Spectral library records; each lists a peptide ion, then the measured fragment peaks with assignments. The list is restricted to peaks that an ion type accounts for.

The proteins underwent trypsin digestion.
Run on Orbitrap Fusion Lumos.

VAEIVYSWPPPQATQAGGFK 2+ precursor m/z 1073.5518
136.075:0.020 <imm. Y>
147.113:0.022 <y1>
159.091:0.027 <imm. W>
171.112:0.061 <b2>
201.087:0.018 <internal-AE>
235.142:0.018 <internal-VY-28>
257.125:0.025 <internal-QAG>
263.140:0.028 <internal-VY>
300.155:0.175 <b3>
314.171:0.067 <internal-AEI>
323.169:0.022 <internal-PPQ>
342.201:0.027 <internal-EIV>
385.244:0.034 <a4>
413.239:0.135 <b4>
479.260:0.044 <y5>
512.312:0.033 <b5>
590.287:0.022 <y6-17>
607.318:0.025 <y6>
623.310:0.021 <internal-PPQATQ>
708.369:0.065 <y7>
779.401:0.077 <y8>
1004.513:0.226 <y10>
1084.549:0.025 <y11-17>
1101.565:0.383 <y11>
1181.599:0.032 <y12-17>
1198.619:1.000 <y12>
1384.705:0.077 <y13>
Match confidence: high

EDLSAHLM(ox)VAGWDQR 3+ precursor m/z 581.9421
102.055:0.066 <a1>
110.071:0.115 <imm. H>
159.091:0.101 <imm. W>
175.119:0.083 <y1>
201.124:0.051 <internal-LS>
209.104:0.045 <internal-AH>
217.082:0.063 <a2>
227.066:0.127 <b2-18>
244.108:0.034 <internal-GW>
245.076:0.116 <b2>
286.151:0.056 <y2-17>
294.132:0.045 <y4-17^2+>
296.135:0.109 <internal-SAH>
303.177:0.806 <y2>
340.150:0.042 <b3-18>
418.202:0.154 <y3>
427.181:0.054 <b4-18>
469.221:0.045 <internal-AHLM(ox)>
604.283:0.120 <y4>
635.276:0.180 <b6-18>
661.304:1.000 <y5>
732.341:0.494 <y6>
748.362:0.475 <b7-18>
831.406:0.292 <y7>
895.395:0.666 <b8-18>
914.444:0.188 <y8-64>
978.449:0.138 <y8>
994.468:0.205 <b9-18>
1027.530:0.156 <y9-64>
1091.527:0.102 <y9>
1164.586:0.062 <y10-64>
1228.586:0.234 <y10>
1235.617:0.040 <y11-64>
1299.624:0.078 <y11>
1386.654:0.323 <y12>
1435.737:0.090 <y13-64>
Match confidence: high

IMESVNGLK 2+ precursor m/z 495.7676
104.053:0.070 <imm. M>
129.102:0.036 <y1-18>
130.086:0.022 <y1-17>
147.113:0.052 <y1>
172.071:0.016 <internal-NG>
214.119:0.012 <internal-VN>
217.136:0.706 <a2>
233.095:0.033 <internal-ME-28>
245.131:0.131 <b2>
260.197:0.017 <y2>
261.090:0.051 <internal-ME>
271.138:0.011 <internal-VNG>
285.155:0.026 <internal-NGL>
301.150:0.013 <internal-SVN>
317.218:0.107 <y3>
330.111:0.014 <internal-MES-18>
348.120:0.018 <internal-MES>
358.171:0.018 <internal-SVNG>
374.174:0.013 <b3>
414.236:0.042 <y4-17>
431.260:0.190 <y4>
513.299:0.012 <y5-17>
530.328:0.074 <y5>
617.361:0.342 <y6>
728.388:0.226 <y7-18>
746.403:1.000 <y7>
859.430:0.028 <y8-18>
860.410:0.046 <y8-17>
877.443:0.644 <y8>
Match confidence: high

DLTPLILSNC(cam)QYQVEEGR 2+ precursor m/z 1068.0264
201.123:0.301 <a2>
229.118:0.179 <b2>
232.140:0.223 <y2>
324.228:0.353 <internal-PLI>
330.165:0.145 <b3>
361.183:0.194 <y3>
490.225:0.206 <y4>
540.302:0.132 <b5>
589.293:0.139 <y5>
717.349:0.127 <y6>
880.411:0.186 <y7>
1008.469:0.156 <y8>
1151.467:0.142 <y9-17>
1168.498:0.212 <y9>
1282.543:0.330 <y10>
1369.579:1.000 <y11>
1482.661:0.992 <y12>
1595.750:0.244 <y13>
1805.889:0.165 <y15>
Match confidence: high

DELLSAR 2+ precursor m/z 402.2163
102.055:0.081 <imm. E>
112.087:0.019 <imm. R-17>
131.081:0.023 <internal-SA-28>
158.092:0.127 <y1-17>
159.077:0.026 <internal-SA>
175.119:0.343 <y1>
199.180:0.094 <internal-LL-28>
201.122:0.033 <internal-LS>
217.081:0.924 <a2>
227.175:0.064 <internal-LL>
229.129:0.103 <y2-17>
245.076:0.694 <b2>
246.156:0.076 <y2>
296.195:0.016 <internal-LLS-18>
314.208:0.018 <internal-LLS>
316.160:0.154 <y3-17>
333.187:0.686 <y3>
358.160:0.048 <b3>
428.260:0.058 <y4-18>
429.245:0.055 <y4-17>
446.271:1.000 <y4>
541.343:0.027 <y5-18>
542.330:0.038 <y5-17>
559.354:0.973 <y5>
670.380:0.028 <y6-18>
688.394:0.026 <y6>
Match confidence: high